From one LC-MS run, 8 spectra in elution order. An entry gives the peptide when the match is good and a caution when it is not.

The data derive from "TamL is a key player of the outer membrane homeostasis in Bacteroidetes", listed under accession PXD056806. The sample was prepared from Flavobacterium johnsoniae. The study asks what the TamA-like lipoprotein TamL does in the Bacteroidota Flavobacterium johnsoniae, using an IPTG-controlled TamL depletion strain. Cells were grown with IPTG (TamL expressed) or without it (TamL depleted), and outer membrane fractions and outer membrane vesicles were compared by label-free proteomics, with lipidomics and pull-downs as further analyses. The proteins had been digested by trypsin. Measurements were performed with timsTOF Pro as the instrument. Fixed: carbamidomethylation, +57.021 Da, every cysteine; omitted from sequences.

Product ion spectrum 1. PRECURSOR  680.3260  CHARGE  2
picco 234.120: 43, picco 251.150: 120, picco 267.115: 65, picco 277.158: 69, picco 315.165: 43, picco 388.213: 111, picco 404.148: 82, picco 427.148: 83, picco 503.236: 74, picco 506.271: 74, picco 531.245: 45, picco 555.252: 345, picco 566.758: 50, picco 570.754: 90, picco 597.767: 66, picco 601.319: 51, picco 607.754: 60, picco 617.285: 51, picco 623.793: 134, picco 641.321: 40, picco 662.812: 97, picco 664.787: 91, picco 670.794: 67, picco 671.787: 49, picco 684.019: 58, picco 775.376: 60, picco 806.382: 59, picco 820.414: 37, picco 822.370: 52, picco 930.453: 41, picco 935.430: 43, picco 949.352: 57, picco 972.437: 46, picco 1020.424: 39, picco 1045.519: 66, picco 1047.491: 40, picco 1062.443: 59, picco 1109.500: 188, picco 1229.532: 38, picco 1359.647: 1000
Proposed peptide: IHHDTASEFFR (confidence 90%)
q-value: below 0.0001
Ions assigned:
picco 234.120: 43 ?, picco 251.150: 120 b2, picco 267.115: 65 ?, picco 277.158: 69 ?, picco 315.165: 43 ?, picco 388.213: 111 b3, picco 404.148: 82 ?, picco 427.148: 83 ?, picco 503.236: 74 b4, picco 506.271: 74 ?, picco 531.245: 45 ?, picco 555.252: 345 y9^2, picco 566.758: 50 ?, picco 570.754: 90 ?, picco 597.767: 66 ?, picco 601.319: 51 ?, picco 607.754: 60 ?, picco 617.285: 51 ?, picco 623.793: 134 y10^2, picco 641.321: 40 ?, picco 662.812: 97 ?, picco 664.787: 91 ?, picco 670.794: 67 ?, picco 671.787: 49 ?, picco 684.019: 58 ?, picco 775.376: 60 ?, picco 806.382: 59 ?, picco 820.414: 37 ?, picco 822.370: 52 ?, picco 930.453: 41 ?, picco 935.430: 43 ?, picco 949.352: 57 ?, picco 972.437: 46 y8, picco 1020.424: 39 ?, picco 1045.519: 66 ?, picco 1047.491: 40 ?, picco 1062.443: 59 ?, picco 1109.500: 188 y9, picco 1229.532: 38 y10-NH3, picco 1359.647: 1000 precursor

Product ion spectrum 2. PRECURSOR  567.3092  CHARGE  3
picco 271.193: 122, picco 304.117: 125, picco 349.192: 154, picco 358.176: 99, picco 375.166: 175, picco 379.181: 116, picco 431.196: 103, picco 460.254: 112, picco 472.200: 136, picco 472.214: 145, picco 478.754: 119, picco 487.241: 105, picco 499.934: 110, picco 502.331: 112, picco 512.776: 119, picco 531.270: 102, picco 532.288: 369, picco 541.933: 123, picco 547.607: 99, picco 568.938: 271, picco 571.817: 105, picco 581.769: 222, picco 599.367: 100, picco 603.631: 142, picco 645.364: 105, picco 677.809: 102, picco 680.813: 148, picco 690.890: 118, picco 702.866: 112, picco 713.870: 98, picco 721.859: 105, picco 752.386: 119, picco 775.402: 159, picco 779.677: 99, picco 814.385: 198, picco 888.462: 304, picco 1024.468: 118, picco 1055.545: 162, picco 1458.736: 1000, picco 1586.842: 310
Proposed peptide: IKPPYNVNELTQQR (confidence 90%)
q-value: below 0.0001
Ions assigned:
picco 271.193: 122 ?, picco 304.117: 125 ?, picco 349.192: 154 ?, picco 358.176: 99 internal PPY, picco 375.166: 175 internal PYN, picco 379.181: 116 ?, picco 431.196: 103 ?, picco 460.254: 112 ?, picco 472.200: 136 ?, picco 472.214: 145 ?, picco 478.754: 119 ?, picco 487.241: 105 ?, picco 499.934: 110 ?, picco 502.331: 112 ?, picco 512.776: 119 ?, picco 531.270: 102 ?, picco 532.288: 369 y4, picco 541.933: 123 ?, picco 547.607: 99 ?, picco 568.938: 271 ?, picco 571.817: 105 ?, picco 581.769: 222 ?, picco 599.367: 100 b5, picco 603.631: 142 ?, picco 645.364: 105 y5, picco 677.809: 102 ?, picco 680.813: 148 ?, picco 690.890: 118 ?, picco 702.866: 112 ?, picco 713.870: 98 ?, picco 721.859: 105 ?, picco 752.386: 119 ?, picco 775.402: 159 ?, picco 779.677: 99 ?, picco 814.385: 198 ?, picco 888.462: 304 y7, picco 1024.468: 118 ?, picco 1055.545: 162 b9, picco 1458.736: 1000 y12, picco 1586.842: 310 y13

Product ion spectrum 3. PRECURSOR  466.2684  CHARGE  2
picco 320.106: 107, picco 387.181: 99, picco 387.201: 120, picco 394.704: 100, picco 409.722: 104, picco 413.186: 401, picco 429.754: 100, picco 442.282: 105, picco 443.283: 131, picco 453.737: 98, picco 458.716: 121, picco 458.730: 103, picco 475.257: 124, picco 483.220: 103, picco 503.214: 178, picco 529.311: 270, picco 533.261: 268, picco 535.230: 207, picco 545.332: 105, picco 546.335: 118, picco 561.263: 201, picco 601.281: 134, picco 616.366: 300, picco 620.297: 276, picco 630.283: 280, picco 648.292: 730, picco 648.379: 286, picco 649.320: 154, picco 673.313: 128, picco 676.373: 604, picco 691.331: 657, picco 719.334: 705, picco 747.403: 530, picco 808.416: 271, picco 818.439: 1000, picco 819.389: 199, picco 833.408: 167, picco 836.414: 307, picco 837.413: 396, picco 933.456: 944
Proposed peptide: IAMAIDIGK (confidence 98%)
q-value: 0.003
Ions assigned:
picco 320.106: 107 ?, picco 387.181: 99 ?, picco 387.201: 120 b4, picco 394.704: 100 ?, picco 409.722: 104 y8^2, picco 413.186: 401 ?, picco 429.754: 100 ?, picco 442.282: 105 ?, picco 443.283: 131 ?, picco 453.737: 98 ?, picco 458.716: 121 ?, picco 458.730: 103 ?, picco 475.257: 124 ?, picco 483.220: 103 ?, picco 503.214: 178 ?, picco 529.311: 270 ?, picco 533.261: 268 ?, picco 535.230: 207 ?, picco 545.332: 105 y5, picco 546.335: 118 ?, picco 561.263: 201 ?, picco 601.281: 134 ?, picco 616.366: 300 y6, picco 620.297: 276 ?, picco 630.283: 280 ?, picco 648.292: 730 ?, picco 648.379: 286 ?, picco 649.320: 154 ?, picco 673.313: 128 ?, picco 676.373: 604 ?, picco 691.331: 657 ?, picco 719.334: 705 ?, picco 747.403: 530 y7, picco 808.416: 271 ?, picco 818.439: 1000 y8, picco 819.389: 199 ?, picco 833.408: 167 ?, picco 836.414: 307 ?, picco 837.413: 396 ?, picco 933.456: 944 ?

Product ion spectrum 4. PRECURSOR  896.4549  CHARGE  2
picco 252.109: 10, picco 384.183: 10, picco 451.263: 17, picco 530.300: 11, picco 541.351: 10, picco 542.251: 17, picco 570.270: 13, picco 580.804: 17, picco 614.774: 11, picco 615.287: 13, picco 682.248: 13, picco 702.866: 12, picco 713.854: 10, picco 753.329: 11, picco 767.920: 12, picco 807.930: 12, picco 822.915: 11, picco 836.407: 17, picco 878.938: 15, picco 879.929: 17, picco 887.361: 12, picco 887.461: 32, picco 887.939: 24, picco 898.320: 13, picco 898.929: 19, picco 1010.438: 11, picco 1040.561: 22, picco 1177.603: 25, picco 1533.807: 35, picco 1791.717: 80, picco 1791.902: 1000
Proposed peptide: MQNQLHNGSFAILYR (confidence 90%)
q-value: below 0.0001
Ions assigned:
picco 252.109: 10 ?, picco 384.183: 10 ?, picco 451.263: 17 y3, picco 530.300: 11 ?, picco 541.351: 10 ?, picco 542.251: 17 ?, picco 570.270: 13 ?, picco 580.804: 17 ?, picco 614.774: 11 b11^2, picco 615.287: 13 b5, picco 682.248: 13 ?, picco 702.866: 12 ?, picco 713.854: 10 ?, picco 753.329: 11 ?, picco 767.920: 12 ?, picco 807.930: 12 ?, picco 822.915: 11 ?, picco 836.407: 17 ?, picco 878.938: 15 ?, picco 879.929: 17 ?, picco 887.361: 12 ?, picco 887.461: 32 ?, picco 887.939: 24 precursor-NH3^2, picco 898.320: 13 ?, picco 898.929: 19 ?, picco 1010.438: 11 b9, picco 1040.561: 22 ?, picco 1177.603: 25 y10, picco 1533.807: 35 ?, picco 1791.717: 80 ?, picco 1791.902: 1000 ?

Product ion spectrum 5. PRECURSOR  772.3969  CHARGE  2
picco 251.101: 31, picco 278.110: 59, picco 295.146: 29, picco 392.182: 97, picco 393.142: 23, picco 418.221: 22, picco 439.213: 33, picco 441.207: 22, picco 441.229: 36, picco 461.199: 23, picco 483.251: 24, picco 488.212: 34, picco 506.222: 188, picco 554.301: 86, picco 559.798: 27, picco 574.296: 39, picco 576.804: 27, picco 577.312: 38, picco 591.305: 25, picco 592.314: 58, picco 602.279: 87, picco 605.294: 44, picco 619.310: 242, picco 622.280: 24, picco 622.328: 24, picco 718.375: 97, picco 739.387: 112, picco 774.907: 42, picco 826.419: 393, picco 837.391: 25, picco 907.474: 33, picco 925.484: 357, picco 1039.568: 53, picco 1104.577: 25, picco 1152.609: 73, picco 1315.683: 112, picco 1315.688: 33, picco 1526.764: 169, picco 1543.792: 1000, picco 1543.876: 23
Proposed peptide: IDYNLVSNAIEHR (confidence 99%)
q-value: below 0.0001
Ions assigned:
picco 251.101: 31 ?, picco 278.110: 59 ?, picco 295.146: 29 y2-NH3, picco 392.182: 97 b3, picco 393.142: 23 internal DYN, picco 418.221: 22 ?, picco 439.213: 33 ?, picco 441.207: 22 ?, picco 441.229: 36 y3, picco 461.199: 23 ?, picco 483.251: 24 ?, picco 488.212: 34 b4-H2O, picco 506.222: 188 b4, picco 554.301: 86 y4, picco 559.798: 27 ?, picco 574.296: 39 ?, picco 576.804: 27 y10^2, picco 577.312: 38 ?, picco 591.305: 25 ?, picco 592.314: 58 ?, picco 602.279: 87 b5-NH3, picco 605.294: 44 ?, picco 619.310: 242 b5, picco 622.280: 24 ?, picco 622.328: 24 ?, picco 718.375: 97 b6, picco 739.387: 112 y6, picco 774.907: 42 ?, picco 826.419: 393 y7, picco 837.391: 25 ?, picco 907.474: 33 y8-H2O, picco 925.484: 357 y8, picco 1039.568: 53 ?, picco 1104.577: 25 ?, picco 1152.609: 73 y10, picco 1315.683: 112 y11, picco 1315.688: 33 ?, picco 1526.764: 169 ?, picco 1543.792: 1000 precursor, picco 1543.876: 23 ?

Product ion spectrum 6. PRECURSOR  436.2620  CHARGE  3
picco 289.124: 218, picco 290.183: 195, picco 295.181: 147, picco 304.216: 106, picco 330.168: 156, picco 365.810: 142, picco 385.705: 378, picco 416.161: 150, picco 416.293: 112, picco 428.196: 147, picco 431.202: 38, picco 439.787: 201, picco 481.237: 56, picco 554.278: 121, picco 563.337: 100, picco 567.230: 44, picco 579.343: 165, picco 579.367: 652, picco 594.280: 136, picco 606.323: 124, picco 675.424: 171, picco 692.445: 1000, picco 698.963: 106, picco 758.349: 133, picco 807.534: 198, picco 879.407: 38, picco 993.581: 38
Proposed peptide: TITDAILYLKR (confidence 45%); alternatively TITDALLYLKR (confidence 45%)
The I/L forms fit the peaks equally well.
Ions assigned (best match):
picco 289.124: 218 ?, picco 290.183: 195 y4^2, picco 295.181: 147 ?, picco 304.216: 106 ?, picco 330.168: 156 internal ITD, picco 365.810: 142 ?, picco 385.705: 378 ?, picco 416.161: 150 ?, picco 416.293: 112 y3, picco 428.196: 147 ?, picco 431.202: 38 ?, picco 439.787: 201 ?, picco 481.237: 56 ?, picco 554.278: 121 ?, picco 563.337: 100 ?, picco 567.230: 44 ?, picco 579.343: 165 ?, picco 579.367: 652 y4, picco 594.280: 136 ?, picco 606.323: 124 ?, picco 675.424: 171 y5-NH3, picco 692.445: 1000 y5, picco 698.963: 106 ?, picco 758.349: 133 ?, picco 807.534: 198 ?, picco 879.407: 38 ?, picco 993.581: 38 ?

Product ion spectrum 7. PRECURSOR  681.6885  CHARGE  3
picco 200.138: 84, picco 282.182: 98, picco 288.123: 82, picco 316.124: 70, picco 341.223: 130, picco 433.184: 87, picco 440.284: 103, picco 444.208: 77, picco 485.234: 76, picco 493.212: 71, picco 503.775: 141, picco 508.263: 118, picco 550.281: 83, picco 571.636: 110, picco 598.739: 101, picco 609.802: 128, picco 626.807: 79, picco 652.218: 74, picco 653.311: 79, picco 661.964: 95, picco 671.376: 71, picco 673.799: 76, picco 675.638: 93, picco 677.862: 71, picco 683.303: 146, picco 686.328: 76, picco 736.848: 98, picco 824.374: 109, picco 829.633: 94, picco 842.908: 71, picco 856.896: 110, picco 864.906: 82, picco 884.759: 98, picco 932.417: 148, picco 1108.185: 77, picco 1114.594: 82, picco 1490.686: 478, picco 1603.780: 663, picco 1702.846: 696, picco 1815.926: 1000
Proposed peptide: NILVIGSEVHSTGLDMTTR (confidence 90%)
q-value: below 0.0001
Ions assigned:
picco 200.138: 84 a2, picco 282.182: 98 ?, picco 288.123: 82 ?, picco 316.124: 70 ?, picco 341.223: 130 b3, picco 433.184: 87 ?, picco 440.284: 103 b4, picco 444.208: 77 ?, picco 485.234: 76 ?, picco 493.212: 71 ?, picco 503.775: 141 ?, picco 508.263: 118 y4, picco 550.281: 83 ?, picco 571.636: 110 ?, picco 598.739: 101 ?, picco 609.802: 128 ?, picco 626.807: 79 ?, picco 652.218: 74 ?, picco 653.311: 79 ?, picco 661.964: 95 ?, picco 671.376: 71 ?, picco 673.799: 76 ?, picco 675.638: 93 ?, picco 677.862: 71 ?, picco 683.303: 146 ?, picco 686.328: 76 ?, picco 736.848: 98 y14-H2O^2, picco 824.374: 109 ?, picco 829.633: 94 ?, picco 842.908: 71 y16-H2O^2, picco 856.896: 110 ?, picco 864.906: 82 ?, picco 884.759: 98 ?, picco 932.417: 148 ?, picco 1108.185: 77 ?, picco 1114.594: 82 ?, picco 1490.686: 478 y14, picco 1603.780: 663 y15, picco 1702.846: 696 y16, picco 1815.926: 1000 y17

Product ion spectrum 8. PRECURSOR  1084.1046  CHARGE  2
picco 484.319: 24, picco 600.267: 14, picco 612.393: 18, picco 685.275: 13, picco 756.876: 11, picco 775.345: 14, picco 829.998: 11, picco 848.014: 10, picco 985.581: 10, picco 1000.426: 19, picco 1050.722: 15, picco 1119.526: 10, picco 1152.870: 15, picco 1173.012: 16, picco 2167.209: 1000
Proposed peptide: AESNAGTAAKTDLIVIQPLVR (confidence 60%)
Ions assigned:
picco 484.319: 24 y4, picco 600.267: 14 ?, picco 612.393: 18 y5, picco 685.275: 13 b8-NH3, picco 756.876: 11 ?, picco 775.345: 14 ?, picco 829.998: 11 ?, picco 848.014: 10 y16^2, picco 985.581: 10 ?, picco 1000.426: 19 ?, picco 1050.722: 15 y9, picco 1119.526: 10 ?, picco 1152.870: 15 ?, picco 1173.012: 16 ?, picco 2167.209: 1000 precursor